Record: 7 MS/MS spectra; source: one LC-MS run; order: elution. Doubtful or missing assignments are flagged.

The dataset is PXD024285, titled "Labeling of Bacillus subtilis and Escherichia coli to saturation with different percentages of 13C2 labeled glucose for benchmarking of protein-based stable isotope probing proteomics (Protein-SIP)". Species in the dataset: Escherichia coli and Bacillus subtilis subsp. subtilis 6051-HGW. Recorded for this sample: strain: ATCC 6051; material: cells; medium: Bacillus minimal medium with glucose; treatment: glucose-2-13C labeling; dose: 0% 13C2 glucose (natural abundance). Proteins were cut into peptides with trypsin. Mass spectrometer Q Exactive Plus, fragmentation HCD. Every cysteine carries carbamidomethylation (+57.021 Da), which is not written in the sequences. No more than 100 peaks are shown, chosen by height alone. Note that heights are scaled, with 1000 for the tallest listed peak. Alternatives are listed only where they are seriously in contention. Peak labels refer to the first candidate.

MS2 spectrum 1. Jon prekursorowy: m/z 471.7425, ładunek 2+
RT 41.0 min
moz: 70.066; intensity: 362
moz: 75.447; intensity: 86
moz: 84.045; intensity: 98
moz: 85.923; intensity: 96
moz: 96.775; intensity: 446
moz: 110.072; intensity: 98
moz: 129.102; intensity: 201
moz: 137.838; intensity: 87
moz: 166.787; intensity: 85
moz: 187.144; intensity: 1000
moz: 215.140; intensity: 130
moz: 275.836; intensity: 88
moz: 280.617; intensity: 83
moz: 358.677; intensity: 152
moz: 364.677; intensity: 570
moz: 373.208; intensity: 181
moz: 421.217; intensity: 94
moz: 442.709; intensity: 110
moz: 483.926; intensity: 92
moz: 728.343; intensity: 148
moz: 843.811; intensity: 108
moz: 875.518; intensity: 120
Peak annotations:
mz,ion
70.07,immonium P
84.05,immonium E-H2O
129.10,y1-H2O
187.14,a2
215.14,b2
364.68,y6^2+
373.21,y3
421.22,y7^2+
728.34,y6
ID: TLPEEPEK 0.90
PTMs: none; Precursor mass error: -0.1 ppm; Bond coverage: 3 of 7

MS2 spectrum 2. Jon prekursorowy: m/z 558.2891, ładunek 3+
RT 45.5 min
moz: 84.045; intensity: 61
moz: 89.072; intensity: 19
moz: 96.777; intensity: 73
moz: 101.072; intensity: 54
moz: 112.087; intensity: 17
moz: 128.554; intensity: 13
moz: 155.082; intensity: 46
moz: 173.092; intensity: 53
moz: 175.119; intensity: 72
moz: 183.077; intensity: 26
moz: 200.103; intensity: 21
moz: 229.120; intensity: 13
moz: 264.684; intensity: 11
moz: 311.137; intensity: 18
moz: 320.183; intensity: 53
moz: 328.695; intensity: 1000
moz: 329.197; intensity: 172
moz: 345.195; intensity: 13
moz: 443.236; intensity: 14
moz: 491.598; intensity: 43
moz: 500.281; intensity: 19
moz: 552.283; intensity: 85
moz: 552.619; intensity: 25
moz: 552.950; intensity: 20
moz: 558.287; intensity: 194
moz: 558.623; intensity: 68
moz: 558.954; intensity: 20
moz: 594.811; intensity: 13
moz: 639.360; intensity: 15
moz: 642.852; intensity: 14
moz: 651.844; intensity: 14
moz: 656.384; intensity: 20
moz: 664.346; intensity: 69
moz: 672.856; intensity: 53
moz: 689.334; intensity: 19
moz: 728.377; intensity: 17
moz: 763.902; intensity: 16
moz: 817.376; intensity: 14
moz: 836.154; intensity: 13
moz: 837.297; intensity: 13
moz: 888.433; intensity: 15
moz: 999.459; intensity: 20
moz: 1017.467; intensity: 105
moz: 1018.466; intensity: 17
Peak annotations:
mz,ion
84.05,immonium E-H2O
101.07,immonium Q
112.09,immonium R-NH3
173.09,a2
175.12,y1
183.08,b2-H2O
200.10,int(AQ)
311.14,b3-H2O
320.18,y5-NH3^2+
328.70,y5^2+
329.20,y5^2+ M+1
443.24,y3-NH3
552.28,precursor-H2O^3+
552.62,precursor-H2O^3+ M+1
552.95,precursor-H2O^3+ M+2
558.29,precursor^3+
558.62,precursor^3+ M+1
558.95,precursor^3+ M+2
594.81,y9^2+
639.36,y5-NH3
656.38,y5
664.35,y11-NH3^2+
672.86,y11^2+
728.38,y12-NH3^2+
763.90,y13-NH3^2+
999.46,b9-H2O
1017.47,b9
1018.47,b9 M+1
ID: EAQGVNRFDPVRER 0.90
PTMs: none; Precursor mass error: +0.8 ppm; Bond coverage: 4 of 13

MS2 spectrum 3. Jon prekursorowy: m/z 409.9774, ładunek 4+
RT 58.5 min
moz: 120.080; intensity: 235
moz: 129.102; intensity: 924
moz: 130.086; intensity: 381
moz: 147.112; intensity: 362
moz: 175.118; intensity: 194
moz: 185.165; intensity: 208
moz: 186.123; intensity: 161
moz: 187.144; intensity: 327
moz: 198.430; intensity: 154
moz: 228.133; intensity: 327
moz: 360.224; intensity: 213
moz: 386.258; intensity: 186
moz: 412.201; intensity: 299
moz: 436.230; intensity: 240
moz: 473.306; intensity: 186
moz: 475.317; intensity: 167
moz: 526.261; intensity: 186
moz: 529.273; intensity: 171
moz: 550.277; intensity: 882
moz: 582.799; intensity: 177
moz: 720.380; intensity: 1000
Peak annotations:
mz,ion
129.10,y1-H2O
130.09,y1-NH3
147.11,y1
360.22,y3
412.20,b7^2+
473.31,y4
526.26,b9^2+
582.80,b10^2+
ID: VEDKHVDVEIINVK 0.45 or VEDKHVDVEILNVK 0.45
I/L variants: identical fragment masses.

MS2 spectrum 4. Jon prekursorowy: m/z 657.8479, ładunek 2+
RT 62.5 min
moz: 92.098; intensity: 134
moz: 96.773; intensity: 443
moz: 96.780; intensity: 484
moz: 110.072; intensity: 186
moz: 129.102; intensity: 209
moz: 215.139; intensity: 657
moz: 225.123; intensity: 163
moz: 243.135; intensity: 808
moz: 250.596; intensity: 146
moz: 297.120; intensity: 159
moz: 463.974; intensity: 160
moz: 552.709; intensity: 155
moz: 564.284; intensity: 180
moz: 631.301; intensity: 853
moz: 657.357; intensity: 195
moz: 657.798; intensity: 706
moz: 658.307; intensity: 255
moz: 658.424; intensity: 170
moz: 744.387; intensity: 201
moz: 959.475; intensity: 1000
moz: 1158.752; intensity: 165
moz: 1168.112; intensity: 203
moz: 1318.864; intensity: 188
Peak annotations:
mz,ion
129.10,y1-H2O
215.14,a2
225.12,b2-H2O
243.14,b2
631.30,y6
744.39,y7
959.48,y9
ID: ELISQLPNSDAK 0.90
PTMs: none; Precursor mass error: -1.1 ppm; Bond coverage: 4 of 11

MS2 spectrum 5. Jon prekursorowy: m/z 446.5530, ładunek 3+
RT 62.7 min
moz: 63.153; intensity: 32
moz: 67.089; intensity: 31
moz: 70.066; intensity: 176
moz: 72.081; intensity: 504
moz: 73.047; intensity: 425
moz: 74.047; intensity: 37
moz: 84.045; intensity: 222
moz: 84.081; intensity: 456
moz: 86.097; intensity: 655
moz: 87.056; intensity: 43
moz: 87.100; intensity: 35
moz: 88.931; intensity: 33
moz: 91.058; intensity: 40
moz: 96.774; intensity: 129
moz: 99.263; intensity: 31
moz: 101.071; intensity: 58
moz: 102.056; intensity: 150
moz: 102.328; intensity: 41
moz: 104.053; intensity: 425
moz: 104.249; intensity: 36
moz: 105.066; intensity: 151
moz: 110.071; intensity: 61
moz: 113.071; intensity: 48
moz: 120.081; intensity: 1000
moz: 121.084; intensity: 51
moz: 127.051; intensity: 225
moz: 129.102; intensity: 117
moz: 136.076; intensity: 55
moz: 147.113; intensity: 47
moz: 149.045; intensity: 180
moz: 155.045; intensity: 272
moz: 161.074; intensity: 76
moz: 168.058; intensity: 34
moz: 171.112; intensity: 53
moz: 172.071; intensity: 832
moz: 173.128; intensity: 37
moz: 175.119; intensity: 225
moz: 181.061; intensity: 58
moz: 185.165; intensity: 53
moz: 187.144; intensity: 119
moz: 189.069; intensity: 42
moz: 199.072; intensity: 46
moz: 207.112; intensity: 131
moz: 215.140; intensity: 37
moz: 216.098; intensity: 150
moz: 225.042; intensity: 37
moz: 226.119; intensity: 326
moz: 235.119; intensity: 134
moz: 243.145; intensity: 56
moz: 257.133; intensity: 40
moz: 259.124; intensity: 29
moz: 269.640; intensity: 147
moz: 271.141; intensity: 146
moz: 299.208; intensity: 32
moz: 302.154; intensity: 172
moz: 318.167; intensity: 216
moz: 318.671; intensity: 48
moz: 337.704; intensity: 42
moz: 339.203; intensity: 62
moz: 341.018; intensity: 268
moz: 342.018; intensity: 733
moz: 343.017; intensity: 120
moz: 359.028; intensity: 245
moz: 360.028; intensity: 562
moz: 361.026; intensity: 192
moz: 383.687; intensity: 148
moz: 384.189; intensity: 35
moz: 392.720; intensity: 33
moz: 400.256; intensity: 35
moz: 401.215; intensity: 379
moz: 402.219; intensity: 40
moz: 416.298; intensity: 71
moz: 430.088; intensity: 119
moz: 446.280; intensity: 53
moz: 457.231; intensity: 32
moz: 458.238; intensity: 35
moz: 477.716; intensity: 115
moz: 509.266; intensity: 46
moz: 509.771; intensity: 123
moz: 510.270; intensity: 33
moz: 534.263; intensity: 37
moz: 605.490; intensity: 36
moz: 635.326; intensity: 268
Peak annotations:
mz,ion
70.07,immonium P
72.08,immonium V
84.05,immonium E-H2O
86.10,immonium L/I
87.06,immonium N
87.10,immonium L/I M+1
102.06,immonium E
104.05,immonium M
110.07,immonium H
155.05,b2-NH3
172.07,b2
175.12,y1
243.15,a3
269.64,y4^2+
271.14,b3
302.15,int(LGM)
318.17,y5^2+
318.67,y5^2+ M+1
383.69,y6^2+
384.19,y6^2+ M+1
401.22,y3
402.22,y3 M+1
477.72,y8^2+
534.26,y9^2+
635.33,y5
ID: GNVLGMMPHPER 0.99
PTMs: none; Precursor mass error: -0.6 ppm; Bond coverage: 8 of 11

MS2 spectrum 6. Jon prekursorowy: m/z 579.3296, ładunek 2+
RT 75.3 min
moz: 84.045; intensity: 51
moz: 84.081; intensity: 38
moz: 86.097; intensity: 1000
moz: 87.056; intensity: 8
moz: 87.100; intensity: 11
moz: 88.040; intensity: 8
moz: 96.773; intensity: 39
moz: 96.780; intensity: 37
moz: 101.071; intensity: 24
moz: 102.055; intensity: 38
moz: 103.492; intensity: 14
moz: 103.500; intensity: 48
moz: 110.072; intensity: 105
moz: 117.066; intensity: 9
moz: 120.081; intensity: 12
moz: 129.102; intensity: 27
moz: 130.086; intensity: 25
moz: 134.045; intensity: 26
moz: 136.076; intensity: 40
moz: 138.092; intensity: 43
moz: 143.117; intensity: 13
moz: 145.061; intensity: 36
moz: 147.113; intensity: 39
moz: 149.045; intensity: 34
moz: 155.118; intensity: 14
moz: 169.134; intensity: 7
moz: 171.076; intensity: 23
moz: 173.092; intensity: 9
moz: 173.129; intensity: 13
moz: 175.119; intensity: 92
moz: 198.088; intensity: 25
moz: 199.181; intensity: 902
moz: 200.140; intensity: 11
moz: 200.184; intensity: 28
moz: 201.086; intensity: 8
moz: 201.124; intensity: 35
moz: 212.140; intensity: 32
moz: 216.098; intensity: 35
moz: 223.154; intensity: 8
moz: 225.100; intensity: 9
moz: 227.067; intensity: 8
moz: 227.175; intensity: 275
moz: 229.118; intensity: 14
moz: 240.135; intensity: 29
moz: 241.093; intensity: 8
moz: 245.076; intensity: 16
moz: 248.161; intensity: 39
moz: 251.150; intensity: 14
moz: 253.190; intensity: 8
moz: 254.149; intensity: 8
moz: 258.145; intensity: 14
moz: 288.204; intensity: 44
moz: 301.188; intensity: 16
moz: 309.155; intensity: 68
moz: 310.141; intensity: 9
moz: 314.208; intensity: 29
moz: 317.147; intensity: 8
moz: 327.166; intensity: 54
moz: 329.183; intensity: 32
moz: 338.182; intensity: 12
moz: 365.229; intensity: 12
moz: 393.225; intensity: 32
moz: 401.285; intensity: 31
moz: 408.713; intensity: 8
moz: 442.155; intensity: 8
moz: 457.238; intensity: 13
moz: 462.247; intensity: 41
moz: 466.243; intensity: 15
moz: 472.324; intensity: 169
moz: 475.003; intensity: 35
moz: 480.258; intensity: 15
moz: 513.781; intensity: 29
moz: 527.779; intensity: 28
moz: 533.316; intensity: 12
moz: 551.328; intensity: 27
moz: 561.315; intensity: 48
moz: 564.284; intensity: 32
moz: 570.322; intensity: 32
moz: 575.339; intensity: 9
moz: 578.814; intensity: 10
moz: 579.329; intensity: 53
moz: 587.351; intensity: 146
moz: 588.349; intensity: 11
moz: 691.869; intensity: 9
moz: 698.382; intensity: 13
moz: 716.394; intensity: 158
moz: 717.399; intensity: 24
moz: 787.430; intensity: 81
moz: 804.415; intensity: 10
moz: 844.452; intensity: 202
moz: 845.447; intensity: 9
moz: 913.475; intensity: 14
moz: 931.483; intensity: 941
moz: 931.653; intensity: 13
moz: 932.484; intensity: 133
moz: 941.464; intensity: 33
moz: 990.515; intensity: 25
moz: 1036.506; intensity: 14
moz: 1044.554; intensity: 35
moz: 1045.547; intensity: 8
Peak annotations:
mz,ion
84.05,immonium E-H2O
86.10,immonium L/I
87.10,immonium L/I M+1
88.04,immonium D
102.06,immonium E
117.07,int(SG-CO)
145.06,int(SG)
173.09,int(AE-CO)
173.13,int(LS-CO)
175.12,y1
198.09,int(SGA-H2O)
199.18,a2
200.18,a2 M+1
201.09,int(AE)
201.12,int(LS)
216.10,int(SGA)
227.07,int(ED-H2O)
227.18,b2
240.14,int(LSG-H2O)
245.08,int(ED)
258.15,int(LSG)
288.20,y2
314.21,b3
329.18,int(LSGA)
401.29,y3
457.24,y9-H2O^2+
466.24,y9^2+
472.32,y4
513.78,y10-H2O^2+
570.32,precursor-H2O^2+
579.33,precursor^2+
587.35,y5
588.35,y5 M+1
698.38,y6-H2O
716.39,y6
717.40,y6 M+1
787.43,y7
844.45,y8
913.48,y9-H2O
931.48,y9
932.48,y9 M+1
ID: LLSGAEDALLR 0.99
PTMs: none; Precursor mass error: -0.5 ppm; Bond coverage: 9 of 10

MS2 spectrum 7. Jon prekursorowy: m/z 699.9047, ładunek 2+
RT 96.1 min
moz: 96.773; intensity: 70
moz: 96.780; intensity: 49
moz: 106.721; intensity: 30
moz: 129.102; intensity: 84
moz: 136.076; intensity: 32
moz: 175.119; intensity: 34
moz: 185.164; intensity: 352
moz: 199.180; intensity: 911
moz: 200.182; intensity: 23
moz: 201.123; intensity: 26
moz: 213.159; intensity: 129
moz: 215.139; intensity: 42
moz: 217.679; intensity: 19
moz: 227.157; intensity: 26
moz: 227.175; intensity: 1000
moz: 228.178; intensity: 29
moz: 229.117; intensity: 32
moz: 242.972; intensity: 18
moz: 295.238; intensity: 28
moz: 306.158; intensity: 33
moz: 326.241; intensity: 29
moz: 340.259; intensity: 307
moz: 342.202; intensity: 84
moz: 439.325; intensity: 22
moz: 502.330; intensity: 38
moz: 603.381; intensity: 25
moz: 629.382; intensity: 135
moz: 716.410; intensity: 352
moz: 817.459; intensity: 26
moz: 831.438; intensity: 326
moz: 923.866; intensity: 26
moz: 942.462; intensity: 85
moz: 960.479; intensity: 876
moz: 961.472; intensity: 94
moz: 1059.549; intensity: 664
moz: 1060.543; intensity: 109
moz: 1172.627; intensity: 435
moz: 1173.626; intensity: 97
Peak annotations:
mz,ion
175.12,y1
185.16,int(IV-CO)
199.18,a2
200.18,a2 M+1
201.12,int(VE-CO)
213.16,int(IV)
227.18,b2
228.18,b2 M+1
229.12,int(VE)
306.16,y2
326.24,int(IIV)
340.26,b3
342.20,int(IVE)
439.33,b4
629.38,y5
716.41,y6
831.44,y7
942.46,y8-H2O
960.48,y8
1059.55,y9
1172.63,y10
1173.63,y10 M+1
ID: LIIVEDSPLLMR 0.99
PTMs: none; Precursor mass error: -0.3 ppm; Bond coverage: 8 of 11